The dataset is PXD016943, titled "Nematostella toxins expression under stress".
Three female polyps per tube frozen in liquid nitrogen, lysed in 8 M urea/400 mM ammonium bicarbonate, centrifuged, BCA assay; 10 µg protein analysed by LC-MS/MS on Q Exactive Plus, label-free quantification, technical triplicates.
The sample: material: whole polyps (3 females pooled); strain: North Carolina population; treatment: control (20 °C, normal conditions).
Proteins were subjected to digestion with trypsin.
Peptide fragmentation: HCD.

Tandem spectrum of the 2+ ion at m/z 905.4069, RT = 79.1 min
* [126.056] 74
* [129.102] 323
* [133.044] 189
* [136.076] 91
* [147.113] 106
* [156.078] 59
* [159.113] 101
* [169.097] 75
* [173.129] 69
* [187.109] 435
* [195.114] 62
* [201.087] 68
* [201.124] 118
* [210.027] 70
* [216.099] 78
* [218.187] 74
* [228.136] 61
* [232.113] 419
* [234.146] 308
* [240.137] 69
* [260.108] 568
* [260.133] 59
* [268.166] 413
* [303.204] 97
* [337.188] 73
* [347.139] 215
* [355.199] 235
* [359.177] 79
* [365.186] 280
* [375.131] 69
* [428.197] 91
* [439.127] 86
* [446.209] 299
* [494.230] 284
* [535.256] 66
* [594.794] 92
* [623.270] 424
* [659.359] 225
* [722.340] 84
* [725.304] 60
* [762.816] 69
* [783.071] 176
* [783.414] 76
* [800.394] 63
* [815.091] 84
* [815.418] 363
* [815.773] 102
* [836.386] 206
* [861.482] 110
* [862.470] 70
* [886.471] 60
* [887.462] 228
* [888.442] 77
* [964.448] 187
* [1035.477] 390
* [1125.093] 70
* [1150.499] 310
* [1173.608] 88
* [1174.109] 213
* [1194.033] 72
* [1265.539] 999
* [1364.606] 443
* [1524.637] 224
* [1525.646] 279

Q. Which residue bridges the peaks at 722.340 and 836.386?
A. The gap equals 114.046 and corresponds to asparagine (N), which has a residue mass of 114.043.

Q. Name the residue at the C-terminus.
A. Lysine, K.

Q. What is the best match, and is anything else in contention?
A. VSVC(+57.02)VDDAQNVEEMSK
Probability: 99%

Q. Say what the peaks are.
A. y1-H2O at 129.10; Imm-C(cam) at 133.04; y1 at 147.11; a2 at 159.11; b2-H2O at 169.10; b2 at 187.11; int. VC(+57.02)-CO at 232.11; y2 at 234.15; int. VC(+57.02) at 260.11; b3-H2O at 268.17; int. SVC(+57.02) at 347.14; int. VC(+57.02)V at 359.18; y3 at 365.19; b4-H2O at 428.20; b4 at 446.21; y4 at 494.23; y5 at 623.27; y6 at 722.34; y13^2+ at 762.82; y7 at 836.39; y8 at 964.45; y9 at 1035.48; y10 at 1150.50; y11 at 1265.54; y12 at 1364.61; y13 at 1524.64; y13 isotope at 1525.65